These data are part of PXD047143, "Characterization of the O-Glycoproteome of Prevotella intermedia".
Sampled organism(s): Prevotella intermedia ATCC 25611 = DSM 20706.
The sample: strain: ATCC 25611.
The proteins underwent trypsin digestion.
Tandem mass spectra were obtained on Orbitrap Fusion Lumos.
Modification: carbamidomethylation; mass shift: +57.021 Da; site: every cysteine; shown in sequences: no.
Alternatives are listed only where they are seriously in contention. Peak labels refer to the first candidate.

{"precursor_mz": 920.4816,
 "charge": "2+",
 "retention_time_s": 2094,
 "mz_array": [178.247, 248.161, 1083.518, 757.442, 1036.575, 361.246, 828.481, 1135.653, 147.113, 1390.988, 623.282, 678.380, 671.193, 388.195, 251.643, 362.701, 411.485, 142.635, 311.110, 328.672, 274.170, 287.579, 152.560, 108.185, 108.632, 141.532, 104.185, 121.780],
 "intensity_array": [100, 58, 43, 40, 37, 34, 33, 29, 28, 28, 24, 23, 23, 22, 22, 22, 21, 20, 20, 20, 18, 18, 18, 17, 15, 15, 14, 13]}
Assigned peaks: 147.113 y1; 248.161 y2; 361.246 y3; 757.442 y7; 828.481 y8; 1036.575 y10; 1135.653 y11; 1083.518 b10
Candidate: LSNENFVAHAPEAVITK
Chance of being right: 0.90
Chemical formula: C82H130N22O26 | Theoretical neutral mass: 1838.9527 Da | Error: -2.2 ppm | Share of listed intensity explained: 39% | Backbone bonds with an ion: 7 of 16 | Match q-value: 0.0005 | Protein: Valine--tRNA ligase (valS, A0A0S3UHD3) | Precursor neutral mass: 1838.949 Da | Order not fixed by the main ion series: L1-F6, A8-H9, P11-V14